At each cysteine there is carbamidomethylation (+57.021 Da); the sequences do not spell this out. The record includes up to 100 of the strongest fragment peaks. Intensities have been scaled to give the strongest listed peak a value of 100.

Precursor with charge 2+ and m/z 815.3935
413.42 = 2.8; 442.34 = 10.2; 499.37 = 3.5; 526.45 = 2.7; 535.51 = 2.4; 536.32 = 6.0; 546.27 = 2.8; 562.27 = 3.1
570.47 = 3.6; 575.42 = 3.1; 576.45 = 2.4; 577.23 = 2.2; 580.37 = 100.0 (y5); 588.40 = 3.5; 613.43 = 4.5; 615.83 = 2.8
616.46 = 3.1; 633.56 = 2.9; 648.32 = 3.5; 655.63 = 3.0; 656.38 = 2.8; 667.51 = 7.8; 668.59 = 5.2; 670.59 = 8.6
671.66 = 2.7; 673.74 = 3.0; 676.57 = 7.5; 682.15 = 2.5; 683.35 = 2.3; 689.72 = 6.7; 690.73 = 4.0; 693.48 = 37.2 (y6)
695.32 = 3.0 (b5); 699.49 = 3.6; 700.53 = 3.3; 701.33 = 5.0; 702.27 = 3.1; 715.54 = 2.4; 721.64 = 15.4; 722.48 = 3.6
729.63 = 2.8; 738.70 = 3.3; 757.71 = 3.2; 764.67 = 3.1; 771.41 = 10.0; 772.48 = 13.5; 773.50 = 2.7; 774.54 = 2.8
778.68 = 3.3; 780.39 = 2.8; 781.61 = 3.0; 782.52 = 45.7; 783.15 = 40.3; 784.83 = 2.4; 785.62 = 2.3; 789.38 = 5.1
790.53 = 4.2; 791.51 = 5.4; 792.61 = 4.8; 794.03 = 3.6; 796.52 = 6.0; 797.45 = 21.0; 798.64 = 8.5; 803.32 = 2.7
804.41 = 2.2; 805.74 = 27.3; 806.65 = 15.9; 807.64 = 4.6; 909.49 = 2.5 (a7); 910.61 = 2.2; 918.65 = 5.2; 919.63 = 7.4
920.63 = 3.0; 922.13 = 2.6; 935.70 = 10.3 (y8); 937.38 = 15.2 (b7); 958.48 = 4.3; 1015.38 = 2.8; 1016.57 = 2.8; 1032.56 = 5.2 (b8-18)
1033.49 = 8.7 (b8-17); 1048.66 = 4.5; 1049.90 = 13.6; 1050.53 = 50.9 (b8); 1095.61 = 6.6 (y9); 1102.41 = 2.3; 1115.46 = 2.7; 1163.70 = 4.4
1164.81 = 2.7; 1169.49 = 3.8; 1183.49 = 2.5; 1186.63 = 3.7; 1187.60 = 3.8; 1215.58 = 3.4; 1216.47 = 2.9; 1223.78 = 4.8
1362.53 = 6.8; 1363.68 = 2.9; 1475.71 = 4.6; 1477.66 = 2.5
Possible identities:
1. MFQQCLELPSQSR(+6), almost certain
Mods: a heavy SILAC label on R13; Theoretical neutral mass: 1628.7746 Da; Mass error: -1.3 ppm; Matched intensity: 32%; Cleavages seen: 4 of 12; Measured neutral mass: 1628.772 Da; Residues whose order the peaks leave open: M1-Q4, L6-E7, P9-R13

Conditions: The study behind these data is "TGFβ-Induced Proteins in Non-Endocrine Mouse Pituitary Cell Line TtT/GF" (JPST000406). The sample analysed here came from Mus musculus. Sample details: strain: TtT/GF; material: cultured cells; silac mix: vehicle (light) and SB431542 TGFβ receptor I inhibitor (heavy); fraction: fraction 9. Digestion protease: trypsin. The mass spectrometer was LTQ Orbitrap. Fragment masses are of low resolution, good to about 0.5 m/z.